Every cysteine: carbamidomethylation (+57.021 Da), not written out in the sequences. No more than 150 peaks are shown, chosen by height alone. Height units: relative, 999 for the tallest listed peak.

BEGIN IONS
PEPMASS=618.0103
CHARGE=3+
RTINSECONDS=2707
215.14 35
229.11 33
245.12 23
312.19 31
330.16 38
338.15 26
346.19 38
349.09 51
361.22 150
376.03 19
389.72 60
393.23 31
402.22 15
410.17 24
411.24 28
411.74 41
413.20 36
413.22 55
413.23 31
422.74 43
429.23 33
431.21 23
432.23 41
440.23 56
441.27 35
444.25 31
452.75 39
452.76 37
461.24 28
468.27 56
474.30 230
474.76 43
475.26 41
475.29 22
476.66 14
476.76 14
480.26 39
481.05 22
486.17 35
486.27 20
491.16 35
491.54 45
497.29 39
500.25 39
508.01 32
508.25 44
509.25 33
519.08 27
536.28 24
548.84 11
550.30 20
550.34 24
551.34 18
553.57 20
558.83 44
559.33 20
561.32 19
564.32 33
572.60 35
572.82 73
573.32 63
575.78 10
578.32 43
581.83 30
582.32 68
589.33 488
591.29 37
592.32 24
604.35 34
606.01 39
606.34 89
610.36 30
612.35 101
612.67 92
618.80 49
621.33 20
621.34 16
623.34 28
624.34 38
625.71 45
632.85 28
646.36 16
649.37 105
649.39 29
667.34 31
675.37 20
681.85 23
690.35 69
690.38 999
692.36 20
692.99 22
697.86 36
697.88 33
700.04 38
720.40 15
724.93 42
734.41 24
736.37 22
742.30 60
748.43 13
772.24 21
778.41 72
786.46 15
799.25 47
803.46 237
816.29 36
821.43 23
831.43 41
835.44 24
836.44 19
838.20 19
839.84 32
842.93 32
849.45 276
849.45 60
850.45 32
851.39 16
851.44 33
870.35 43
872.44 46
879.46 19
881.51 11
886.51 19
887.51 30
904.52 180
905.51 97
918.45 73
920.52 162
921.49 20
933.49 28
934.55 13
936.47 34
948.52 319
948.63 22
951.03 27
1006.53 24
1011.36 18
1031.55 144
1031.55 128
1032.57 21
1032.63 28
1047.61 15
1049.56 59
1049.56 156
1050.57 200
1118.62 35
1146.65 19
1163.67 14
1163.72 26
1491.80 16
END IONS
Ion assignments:
361.22	y3 +VSR
474.30	y4 +L
589.33	y5 +D
690.38	y6 +T
803.46	y7 +L
904.52	y8 +T
452.76	y8++
229.11	b2 +LD
441.27	b4 +LV
578.32	b5 +H
649.37	b6 +A
778.41	b7 +E
849.45	b8 +A
948.52	b9 +V
474.76	b9++
1049.56	b10 +T
581.83	b11++ +L
1491.80	b14 +TDL
245.12	y2-NH3
393.23	y7-H2O++
886.51	y8-H2O
444.25	y8-NH3++
697.86	y13-NH3++
831.43	b8-H2O
1031.55	b10-H2O
572.82	b11-H2O++
623.34	b12-H2O++
920.52	a9
612.35	prec-NH3+++
338.15	HAE internal
475.26	b9++ M+1
573.32	b11-H2O++ M+1
850.45	b8 M+1
851.44	b8 M+2
1050.57	b10 M+1
Putative peptide: LDLVHAEAVTLTDLVSR
ID confidence: secure
Not ruled out: none
Elemental formula: C81H138N22O27; Theoretical neutral mass: 1851.0102 Da; Share of listed intensity explained: 54%; From protein: NADH-ubiquinone oxidoreductase (CCNA_02993, A0A0H3CBZ3); Residues: 206-222; Measured neutral mass: 1851.009 Da

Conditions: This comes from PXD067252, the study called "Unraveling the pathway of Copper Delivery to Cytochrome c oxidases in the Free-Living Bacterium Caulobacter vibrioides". Organism: Caulobacter vibrioides NA1000. Peptides were produced with trypsin as the protease. Spectra from timsTOF Pro.